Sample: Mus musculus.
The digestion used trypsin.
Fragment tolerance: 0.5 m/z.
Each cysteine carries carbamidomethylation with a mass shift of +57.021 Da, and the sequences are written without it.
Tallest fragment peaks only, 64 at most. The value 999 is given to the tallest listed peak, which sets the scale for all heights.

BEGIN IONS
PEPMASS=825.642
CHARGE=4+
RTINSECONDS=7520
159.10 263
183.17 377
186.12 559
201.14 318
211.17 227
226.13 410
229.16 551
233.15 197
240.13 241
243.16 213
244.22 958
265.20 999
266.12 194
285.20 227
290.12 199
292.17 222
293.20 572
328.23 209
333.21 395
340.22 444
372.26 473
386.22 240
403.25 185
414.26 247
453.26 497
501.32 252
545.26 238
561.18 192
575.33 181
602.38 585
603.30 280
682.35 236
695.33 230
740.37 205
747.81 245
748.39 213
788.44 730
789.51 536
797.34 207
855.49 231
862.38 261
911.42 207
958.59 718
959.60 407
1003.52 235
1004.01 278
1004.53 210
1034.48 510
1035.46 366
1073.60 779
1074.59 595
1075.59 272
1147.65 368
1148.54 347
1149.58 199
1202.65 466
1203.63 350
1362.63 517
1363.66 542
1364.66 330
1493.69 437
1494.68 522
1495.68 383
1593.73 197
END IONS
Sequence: YECNKPLELFGQVEVMCEN[+0.9840]GIWTEKPK (very likely, 95%)
Mods: deamidation on N19 | Elemental formula: C146H223N35O46S3 | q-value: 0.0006 | Protein: Complement factor H (Cfh, P06909) | Residues: 1080-1106 | Taxon: Mus musculus | Order taken from the database: Y1-E2, C3-K5, P6-E8, F10-Q12, V13-E14, G20-I21, P26-K27
Ions assigned: Imm-W (159.10), y2-H2O (226.13), y2 (244.22), a2 (265.20), b2 (293.20), y3 (372.26), b3 or b7++ (453.26), y4 (501.32), y5 (602.38), y5 isotope (603.30), b5 (695.33), b12++ (740.37), y6 (788.44), y13++ (797.34), y15++ (911.42), y8 (958.59), y8 isotope (959.60), y17++ or y25+++ (1003.52), b8 (1034.48), b8 isotope (1035.46), y9 (1073.60), y9 isotope (1074.59), b9 (1147.65), y10 (1202.65), y10 isotope (1203.63), y11 (1362.63), y11 isotope (1363.66), y12 (1493.69)